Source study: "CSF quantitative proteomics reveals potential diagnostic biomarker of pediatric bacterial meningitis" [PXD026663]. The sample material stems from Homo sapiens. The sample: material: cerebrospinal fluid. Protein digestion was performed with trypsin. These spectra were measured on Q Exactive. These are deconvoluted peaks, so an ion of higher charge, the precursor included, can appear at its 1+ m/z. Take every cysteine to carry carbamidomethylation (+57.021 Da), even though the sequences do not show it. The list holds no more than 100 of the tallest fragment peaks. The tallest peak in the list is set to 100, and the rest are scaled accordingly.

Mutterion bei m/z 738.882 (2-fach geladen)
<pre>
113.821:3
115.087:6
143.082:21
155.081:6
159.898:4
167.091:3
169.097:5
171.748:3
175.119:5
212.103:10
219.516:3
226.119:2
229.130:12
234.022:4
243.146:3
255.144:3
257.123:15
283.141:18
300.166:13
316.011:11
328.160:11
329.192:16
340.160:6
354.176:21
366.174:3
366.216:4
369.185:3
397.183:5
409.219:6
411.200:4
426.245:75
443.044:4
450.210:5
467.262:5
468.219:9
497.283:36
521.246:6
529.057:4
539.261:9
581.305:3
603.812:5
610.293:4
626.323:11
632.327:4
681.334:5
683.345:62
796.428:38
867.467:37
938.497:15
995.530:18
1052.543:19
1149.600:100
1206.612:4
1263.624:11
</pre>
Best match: AAAGGPGGAALGEAPPGR
Confidence: 0.99
Close rivals: none close
Theoretical neutral mass: 1475.7481 Da | Share of listed intensity explained: 86% | Cleavages seen: 15 of 17 | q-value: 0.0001 | Species: Homo sapiens | Precursor neutral mass: 1475.749 Da | Order not fixed by the main ion series: P16-G17
Identified fragments: y1 (175.12); y3 (329.19); y4 (426.25); y5 (497.28); y6 (626.32); y7 (683.35); y8 (796.43); y9 (867.47); y10 (938.50); y11 (995.53); y12 (1052.54); y13 (1149.60); y14 (1206.61); y14^2+ (603.81); y15 (1263.62); y15^2+ (632.33); b2 (143.08); b5 (328.16); b8 (539.26); b9 (610.29); b10 (681.33); y4-17 (409.22); b8-18 (521.25); a2 (115.09); a5 (300.17); internal GP (155.08); internal AP (169.10); internal GGP (212.10); internal AAGG (257.12); internal AGGP (283.14); internal PGGAA (354.18); internal PGGAAL (467.26)